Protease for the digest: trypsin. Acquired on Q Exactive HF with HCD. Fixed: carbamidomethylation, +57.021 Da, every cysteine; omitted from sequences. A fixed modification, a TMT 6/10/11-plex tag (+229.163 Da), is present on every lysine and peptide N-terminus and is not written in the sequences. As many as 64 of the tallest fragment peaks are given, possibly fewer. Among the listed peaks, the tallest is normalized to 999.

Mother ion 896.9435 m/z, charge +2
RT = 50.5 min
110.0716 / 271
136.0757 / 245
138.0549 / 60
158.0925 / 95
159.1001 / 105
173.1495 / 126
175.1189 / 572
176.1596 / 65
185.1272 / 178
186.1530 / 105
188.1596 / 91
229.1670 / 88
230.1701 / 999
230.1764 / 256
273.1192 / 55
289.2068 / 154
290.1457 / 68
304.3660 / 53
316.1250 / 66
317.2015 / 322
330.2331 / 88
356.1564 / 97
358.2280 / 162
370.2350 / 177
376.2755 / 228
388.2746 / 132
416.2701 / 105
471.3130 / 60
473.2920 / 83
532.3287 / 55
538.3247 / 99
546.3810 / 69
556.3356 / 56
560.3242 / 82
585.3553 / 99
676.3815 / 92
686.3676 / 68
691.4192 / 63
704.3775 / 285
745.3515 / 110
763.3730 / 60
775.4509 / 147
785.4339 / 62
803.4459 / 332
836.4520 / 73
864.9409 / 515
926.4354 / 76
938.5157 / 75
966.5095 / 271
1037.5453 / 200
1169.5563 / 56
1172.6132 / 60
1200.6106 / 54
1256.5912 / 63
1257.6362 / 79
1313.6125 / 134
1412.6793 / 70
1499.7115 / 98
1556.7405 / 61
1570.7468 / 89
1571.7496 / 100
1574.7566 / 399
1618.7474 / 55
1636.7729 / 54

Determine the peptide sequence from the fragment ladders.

The uncharged mass of the precursor at m/z 896.9435 (2+) is 1791.872 Da.

b ladder as read from the N-terminus, with a proton (1.007) as the base:
b1 317.2015: +316.1942 = S with the terminal +229.16
b2 416.2701: +99.0686 = V
b3 473.2920: +57.0219 = G
b4 560.3242: +87.0322 = S
b6 704.3775: +144.0533 = perhaps G + S (order unknown)
b7 803.4459: +99.0684 = V
b8 966.5095: +163.0636 = Y
b9 1037.5453: +71.0358 = A
b10 1200.6106: +163.0653 = Y
b11 1257.6362: +57.0256 = G
b 1618.7474: +361.1112 = a gap (residues unknown)
Whole peptide (MH+, less water) minus the last b ion: 156.12 = R

The steps fix SVGS{144.0533}VYAYG{361.1112}R, where a mass stands for residues that they leave open.

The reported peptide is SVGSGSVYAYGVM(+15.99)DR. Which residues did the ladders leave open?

GS weighs 144.053, for the gap of 144.0533.
VM(+15.99)D weighs 361.131, for the gap of 361.1112.
Total: 1791.866 Da calculated, 1791.872 Da from the precursor.

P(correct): 0.99
Interpreted peaks:
175.1189 y1+ +R
290.1457 y2+ +D
317.2015 b1+ +S
416.2701 b2+ +V
473.2920 b3+ +G
560.3242 b4+ +S
704.3775 b6+ +GS
803.4459 b7+ +V
966.5095 b8+ +Y
1037.5453 b9+ +A
1200.6106 b10+ +Y
1257.6362 b11+ +G
1618.7474 b14+ +VM(+15.99)D
158.0925 y1-NH3+
273.1192 y2-NH3+
763.3730 y7-CH4SO+
926.4354 y8-CH4SO+
1169.5563 y11-CH4SO+
1256.5912 y12-CH4SO+
1313.6125 y13-CH4SO+
1412.6793 y14-CH4SO+
686.3676 b6-H2O+
785.4339 b7-H2O+
289.2068 a1+
388.2746 a2+
532.3287 a4+
676.3815 a6+
775.4509 a7+
938.5157 a8+
1172.6132 a10+
864.9409 p-CH4SO++
136.0757 immonium Y
230.1701 tag ion